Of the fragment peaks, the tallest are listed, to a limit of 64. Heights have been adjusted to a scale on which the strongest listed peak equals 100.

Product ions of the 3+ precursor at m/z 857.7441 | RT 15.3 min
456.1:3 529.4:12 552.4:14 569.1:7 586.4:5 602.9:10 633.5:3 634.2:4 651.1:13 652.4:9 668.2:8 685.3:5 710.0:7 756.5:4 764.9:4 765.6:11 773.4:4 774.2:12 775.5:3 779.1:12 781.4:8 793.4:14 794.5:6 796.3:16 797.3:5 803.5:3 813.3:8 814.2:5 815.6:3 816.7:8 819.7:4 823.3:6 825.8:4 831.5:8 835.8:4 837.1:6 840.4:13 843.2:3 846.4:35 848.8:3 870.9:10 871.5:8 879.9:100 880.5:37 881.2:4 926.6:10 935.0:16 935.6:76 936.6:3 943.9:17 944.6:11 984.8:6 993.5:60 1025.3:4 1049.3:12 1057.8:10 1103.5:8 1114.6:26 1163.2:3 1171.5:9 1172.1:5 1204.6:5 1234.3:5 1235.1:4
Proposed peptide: NDNNQVQPDQDVTPTSGTHKFTK
Est. probability: 0.99
Alternative assignments: none
Modifications: none
Chemical formula: C107H167N33O41
Calculated mass: 2570.1997 Da
Mass error: +4.2 ppm
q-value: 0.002
Protein match: Cell wall hydrolase/muramidase (acm2, F9URD9)
Residues: 401-423
Organism: Lactiplantibacillus plantarum
Cleavage: one end was not made by the enzyme
Identified fragments: 1103.5 -> y(10), 552.4 -> y(10)^2, 1204.6 -> y(11), 602.9 -> y(11)^2, 710.0 -> y(13)^2, 774.2 -> y(14)^2, 831.5 -> y(15)^2, 879.9 -> y(16)^2, 943.9 -> y(17)^2, 993.5 -> y(18)^2, 1057.8 -> y(19)^2, 1114.6 -> y(20)^2, 1171.5 -> y(21)^2, 781.4 -> y(21)^3, 586.4 -> b(5), 685.3 -> b(6), 813.3 -> b(7), 935.0 -> y(17)-18^2, 668.2 -> b(6)-17, 796.3 -> b(7)-17, 797.3 -> b(7)-17 isotope, 814.2 -> b(7) isotope

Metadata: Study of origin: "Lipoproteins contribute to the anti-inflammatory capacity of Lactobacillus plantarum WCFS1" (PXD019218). The biological material was derived from Lactiplantibacillus plantarum WCFS1. Conditions of this sample: strain: WCFS1; material: culture supernatant proteins; medium: chemically defined medium; extract: TCA precipitation, SDS-PAGE gel slices; genotype: lgt deletion mutant; fraction: gel slice 5. Digest: trypsin. Fragmentation by CID; spectra measured on LTQ Orbitrap. Expect fragment mass errors of up to 0.5 m/z.